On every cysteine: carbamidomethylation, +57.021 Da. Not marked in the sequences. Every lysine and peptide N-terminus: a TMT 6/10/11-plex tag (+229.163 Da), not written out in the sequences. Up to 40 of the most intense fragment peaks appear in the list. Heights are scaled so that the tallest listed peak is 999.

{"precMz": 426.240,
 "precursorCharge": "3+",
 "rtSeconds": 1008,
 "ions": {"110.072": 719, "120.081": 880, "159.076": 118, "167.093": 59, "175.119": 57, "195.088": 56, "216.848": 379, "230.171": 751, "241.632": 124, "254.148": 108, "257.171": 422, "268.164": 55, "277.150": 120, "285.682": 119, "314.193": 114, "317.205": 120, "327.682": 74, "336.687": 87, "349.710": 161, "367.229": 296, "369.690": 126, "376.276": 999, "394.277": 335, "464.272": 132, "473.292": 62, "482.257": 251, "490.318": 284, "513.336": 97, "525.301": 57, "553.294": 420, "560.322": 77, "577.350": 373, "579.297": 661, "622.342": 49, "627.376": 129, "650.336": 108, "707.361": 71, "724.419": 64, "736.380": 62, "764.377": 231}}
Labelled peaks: 110.072 = immonium H | 120.081 = immonium F | 167.093 = int(GH-CO) | 195.088 = int(GH) | 230.171 = tag ion | 257.171 = y_2++ | 285.682 = y_3++ | 314.193 = y_4++ | 317.205 = b_1 | 349.710 = y_5++ | 376.276 = y_1 | 464.272 = b_2 | 513.336 = y_2 | 579.297 = b_3 | 622.342 = a_4 | 627.376 = y_4 | 650.336 = b_4 | 707.361 = b_5 | 736.380 = a_6 | 764.377 = b_6
Peptide candidates:
1. SFN(deam)AGGHK 0.99
Modified residues: deamidation on N3 | Calculated monoisotopic mass: 1275.6977 Da | Intensity explained: 63%

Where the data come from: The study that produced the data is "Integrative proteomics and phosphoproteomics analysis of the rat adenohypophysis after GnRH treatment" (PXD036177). Sampled organism(s): Rattus norvegicus. Sample conditions: material: adenohypophysis; multiplexed conditions: negative control and GnRH (gonadorelin) treated. Protein cleavage by trypsin. Fragmentation by HCD; spectra measured on Q Exactive HF.